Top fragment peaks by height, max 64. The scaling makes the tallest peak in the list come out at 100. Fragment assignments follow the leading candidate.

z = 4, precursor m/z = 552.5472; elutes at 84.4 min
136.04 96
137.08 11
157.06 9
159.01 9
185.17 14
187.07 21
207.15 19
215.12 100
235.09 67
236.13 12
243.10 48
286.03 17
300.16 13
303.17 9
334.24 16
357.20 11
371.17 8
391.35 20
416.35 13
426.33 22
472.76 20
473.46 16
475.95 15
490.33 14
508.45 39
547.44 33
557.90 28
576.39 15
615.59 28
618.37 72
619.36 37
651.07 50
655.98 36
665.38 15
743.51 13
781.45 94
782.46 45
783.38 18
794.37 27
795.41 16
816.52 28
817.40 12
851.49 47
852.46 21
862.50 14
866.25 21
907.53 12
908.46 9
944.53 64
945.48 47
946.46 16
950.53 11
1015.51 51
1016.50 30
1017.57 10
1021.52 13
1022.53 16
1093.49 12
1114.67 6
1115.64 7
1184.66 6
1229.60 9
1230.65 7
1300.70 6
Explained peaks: 303.17 = y(2) +RK, 416.35 = y(3) +L, 618.37 = y(5) +AM, 781.45 = y(6) +Y, 391.35 = y(6)++, 944.53 = y(7) +Y, 472.76 = y(7)++, 1015.51 = y(8) +A, 508.45 = y(8)++, 1114.67 = y(9) +V, 557.90 = y(9)++, 1229.60 = y(10) +D, 615.59 = y(10)++, 1300.70 = y(11) +A, 651.07 = y(11)++, 816.52 = y(14)++ +FAL, 866.25 = y(15)++ +V, 655.98 = y(17)+++ +PH, 243.10 = b(2) +LE, 576.39 = b(5) +PHV, 794.37 = b(7) +FA, 907.53 = b(8) +L, 1093.49 = b(10) +AD, 215.12 = a(2), 547.44 = b(10)++ or y(4), 136.04 = immonium Y, 619.36 = y(5) M+1, 782.46 = y(6) M+1, 908.46 = b(8) M+1, 945.48 = y(7) M+1, 1016.50 = y(8) M+1, 1230.65 = y(10) M+1
Putative peptide: LEPHVFALADVAYYAMLRK - 0.99
Chemical formula: C104H159N25O26S | Precursor mass error: -0.5 ppm | Cleavages seen: 13 of 18 | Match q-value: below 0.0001 | Protein: Unconventional myosin-IXb (Myo9b, Q9QY06) | Species: Mus musculus | Order not shown by the fragments: L1-E2, P3-H4, F6-A7, A15-M16, R18-K19

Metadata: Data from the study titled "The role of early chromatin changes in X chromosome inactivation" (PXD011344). The sample derives from Mus musculus. Sample details: strain: TX1072 female embryonic stem cell line or derived clone; material: embryonic stem cell nuclear extract; extract: anti-FLAG immunoprecipitation, on-bead digest. The digest was prepared with trypsin. Fragmentation was carried out by HCD, with Orbitrap Fusion as the instrument. Expect fragment mass errors of up to 0.5 m/z.